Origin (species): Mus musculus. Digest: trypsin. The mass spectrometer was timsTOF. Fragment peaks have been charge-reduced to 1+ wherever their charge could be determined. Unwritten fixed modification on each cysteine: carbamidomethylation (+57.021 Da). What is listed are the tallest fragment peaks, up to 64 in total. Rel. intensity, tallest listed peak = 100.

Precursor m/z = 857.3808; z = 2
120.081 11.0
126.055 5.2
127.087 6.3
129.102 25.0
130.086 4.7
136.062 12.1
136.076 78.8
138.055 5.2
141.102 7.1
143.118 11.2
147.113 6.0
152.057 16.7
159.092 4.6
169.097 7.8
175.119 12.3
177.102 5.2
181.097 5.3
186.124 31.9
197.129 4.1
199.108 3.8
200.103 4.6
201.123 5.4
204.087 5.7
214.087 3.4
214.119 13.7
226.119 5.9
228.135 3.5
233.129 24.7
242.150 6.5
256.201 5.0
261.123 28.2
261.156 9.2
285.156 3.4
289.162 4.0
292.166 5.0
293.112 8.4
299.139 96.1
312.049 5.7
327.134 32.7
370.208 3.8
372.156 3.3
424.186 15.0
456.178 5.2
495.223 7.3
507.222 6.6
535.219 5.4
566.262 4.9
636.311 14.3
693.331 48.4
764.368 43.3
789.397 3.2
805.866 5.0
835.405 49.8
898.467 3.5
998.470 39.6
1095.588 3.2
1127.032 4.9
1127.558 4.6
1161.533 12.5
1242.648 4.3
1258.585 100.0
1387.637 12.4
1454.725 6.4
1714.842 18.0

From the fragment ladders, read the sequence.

At charge 2+, a precursor m/z of 857.3808 gives a neutral mass of 1712.747 Da.

y series, read from the C-terminus, starting from water plus a proton (19.018):
y1 175.119: +156.101 = R
y? 289.162: +114.043 = maybe N, or G + G
y? 636.311: +347.149 = a gap, not read here
y? 693.331: +57.020 = G
y? 764.368: +71.037 = A
y? 835.405: +71.037 = A
y? 998.470: +163.065 = Y
y? 1161.533: +163.063 = Y
y? 1258.585: +97.052 = P
y? 1387.637: +129.052 = E
Difference between MH+ and the last y ion: 326.12 = maybe Y + Y

b-ion series, N-terminus onward, starting at 1.007 (a proton):
b2 327.134: +326.127 = maybe Y + Y
b3 456.178: +129.044 = E

Reading, N- to C-terminus: <326.127>EPYYAAG<347.149><114.043>R (unresolved stretches are given as masses).

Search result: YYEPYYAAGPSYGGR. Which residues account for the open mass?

YY accounts for the 326.127 gap (calc. 326.127).
PSY accounts for the 347.149 gap (calc. 347.148).
GG accounts for the 114.043 gap (calc. 114.043).
Whole peptide: calculated 1712.747 Da, measured 1712.747.

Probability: 99%
Identified fragments: 136.08 Imm-Y; 175.12 y(1); 200.10 int(AAG); 226.12 int(AGP); 233.13 int(PY-CO); 261.12 int(PY); 289.16 y(3); 293.11 int(YE); 299.14 a(2); 327.13 b(2); 424.19 int(PYY); 456.18 b(3); 495.22 int(PYYA); 535.22 b(4)-H2O; 566.26 int(PYYAA); 636.31 y(6); 693.33 y(7); 764.37 y(8); 835.41 y(9); 998.47 y(10); 1161.53 y(11); 1258.59 y(12); 1387.64 y(13)